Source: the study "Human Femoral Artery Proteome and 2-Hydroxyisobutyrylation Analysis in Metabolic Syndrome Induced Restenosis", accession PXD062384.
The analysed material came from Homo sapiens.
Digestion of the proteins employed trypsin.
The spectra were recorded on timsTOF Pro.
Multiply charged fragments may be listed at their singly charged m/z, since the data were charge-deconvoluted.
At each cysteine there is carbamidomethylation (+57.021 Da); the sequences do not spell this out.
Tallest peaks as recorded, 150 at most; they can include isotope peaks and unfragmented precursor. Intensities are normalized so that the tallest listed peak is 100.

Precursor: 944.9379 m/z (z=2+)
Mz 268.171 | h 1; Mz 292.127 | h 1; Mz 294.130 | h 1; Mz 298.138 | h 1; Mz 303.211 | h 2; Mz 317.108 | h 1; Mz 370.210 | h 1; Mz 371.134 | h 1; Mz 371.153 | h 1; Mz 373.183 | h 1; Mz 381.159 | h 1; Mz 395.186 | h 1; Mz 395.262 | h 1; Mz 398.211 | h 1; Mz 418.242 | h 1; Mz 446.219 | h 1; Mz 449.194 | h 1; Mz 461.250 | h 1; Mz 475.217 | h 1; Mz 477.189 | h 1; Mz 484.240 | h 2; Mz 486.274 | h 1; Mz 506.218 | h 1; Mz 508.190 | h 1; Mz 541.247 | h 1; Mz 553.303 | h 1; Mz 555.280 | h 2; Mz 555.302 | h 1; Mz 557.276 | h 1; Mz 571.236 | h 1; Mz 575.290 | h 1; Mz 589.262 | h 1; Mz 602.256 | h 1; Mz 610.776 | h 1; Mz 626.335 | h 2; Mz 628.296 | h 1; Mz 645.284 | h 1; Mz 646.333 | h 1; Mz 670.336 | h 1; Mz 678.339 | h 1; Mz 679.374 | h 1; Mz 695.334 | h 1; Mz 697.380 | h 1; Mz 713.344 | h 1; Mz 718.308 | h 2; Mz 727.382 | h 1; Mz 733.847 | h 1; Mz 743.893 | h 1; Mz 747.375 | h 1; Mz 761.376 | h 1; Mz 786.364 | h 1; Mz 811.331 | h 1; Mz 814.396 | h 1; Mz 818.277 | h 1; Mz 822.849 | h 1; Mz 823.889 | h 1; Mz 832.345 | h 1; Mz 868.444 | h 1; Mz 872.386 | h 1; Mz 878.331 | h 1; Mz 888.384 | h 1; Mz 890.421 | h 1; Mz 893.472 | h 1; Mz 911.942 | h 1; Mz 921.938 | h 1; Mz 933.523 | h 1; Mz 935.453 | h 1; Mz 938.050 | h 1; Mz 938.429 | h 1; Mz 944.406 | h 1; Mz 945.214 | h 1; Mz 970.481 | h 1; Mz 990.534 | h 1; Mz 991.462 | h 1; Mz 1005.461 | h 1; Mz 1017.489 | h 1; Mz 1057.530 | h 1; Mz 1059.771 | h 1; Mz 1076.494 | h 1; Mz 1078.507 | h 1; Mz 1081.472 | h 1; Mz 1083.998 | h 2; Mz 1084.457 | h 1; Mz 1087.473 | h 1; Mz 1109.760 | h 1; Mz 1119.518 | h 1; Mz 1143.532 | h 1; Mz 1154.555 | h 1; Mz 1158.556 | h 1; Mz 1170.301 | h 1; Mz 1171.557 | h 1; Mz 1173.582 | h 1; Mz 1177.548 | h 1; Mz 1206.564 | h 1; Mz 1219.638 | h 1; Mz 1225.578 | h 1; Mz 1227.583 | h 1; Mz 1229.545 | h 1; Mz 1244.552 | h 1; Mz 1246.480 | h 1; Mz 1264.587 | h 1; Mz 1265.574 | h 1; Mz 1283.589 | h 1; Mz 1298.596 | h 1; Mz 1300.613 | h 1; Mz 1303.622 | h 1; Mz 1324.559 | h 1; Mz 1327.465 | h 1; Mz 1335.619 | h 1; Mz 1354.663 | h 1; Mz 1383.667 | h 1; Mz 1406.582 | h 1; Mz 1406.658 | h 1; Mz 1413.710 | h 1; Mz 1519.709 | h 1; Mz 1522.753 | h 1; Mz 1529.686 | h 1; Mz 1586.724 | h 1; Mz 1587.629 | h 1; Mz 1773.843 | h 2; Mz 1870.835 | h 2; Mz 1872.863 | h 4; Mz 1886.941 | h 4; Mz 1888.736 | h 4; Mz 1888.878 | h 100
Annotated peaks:
298.138	b3-H2O
303.211	y2
418.242	y3
555.302	y4
589.262	b5
626.335	y5
679.374	y6-H2O
697.380	y6
718.308	b6
832.345	b7
970.481	y8
1057.530	y9
1154.555	y10-NH3
1171.557	y10
1283.589	y11-NH3
1300.613	y11
1413.710	y12
1773.843	y15
Ranked matches:
* N(+0.98)SLCIENSCIAAHDKR, probability 0.85
Chemical formula: C75H125N25O28S2; Monoisotopic mass: 1887.8567 Da; Share of listed intensity explained: 9%; From protein: Transforming growth factor-beta-induced protein ig-h3 (TGFBI, Q15582); Species: Homo sapiens; Observed mass: 1887.861 Da; Residues whose order the peaks leave open: S2-C4, C9-I10, K15-R16